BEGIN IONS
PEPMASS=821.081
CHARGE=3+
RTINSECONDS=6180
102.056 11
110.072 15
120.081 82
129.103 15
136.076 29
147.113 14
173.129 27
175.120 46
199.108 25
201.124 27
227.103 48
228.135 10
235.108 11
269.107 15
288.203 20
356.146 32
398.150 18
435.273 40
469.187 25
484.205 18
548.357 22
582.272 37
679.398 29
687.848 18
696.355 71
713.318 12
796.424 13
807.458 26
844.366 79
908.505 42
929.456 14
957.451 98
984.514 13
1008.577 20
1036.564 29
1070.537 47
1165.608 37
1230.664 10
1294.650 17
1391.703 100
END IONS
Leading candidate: MHEAIFDLLPEEQTQMLFLR
Assignment confidence: high
Lower-ranked matches: none found
PTMs: none; Intensity explained: 84%; Protein's organism: Homo sapiens; Measured neutral mass: 2460.221 Da
Peaks accounted for:
175.12 y1
288.20 y2
435.27 y3
548.36 y4
679.40 y5
807.46 y6
908.51 y7
1036.56 y8
1165.61 y9
1294.65 y10
1391.70 y11
696.36 y11²⁺
269.11 b2
398.15 b3
469.19 b4
582.27 b5
844.37 b7
957.45 b8
1070.54 b9
687.85 y11-NH3²⁺
929.46 a8
199.11 PE-CO internal
227.10 PE internal
356.15 PEE internal
484.21 PEEQ internal
102.06 imm(E)
110.07 imm(H)
120.08 imm(F)

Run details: Sample from Homo sapiens. The sample: material: bladder tissue; method: LC-MS/MS, Q Exactive HF. Protease: trypsin. Frag. method: HCD.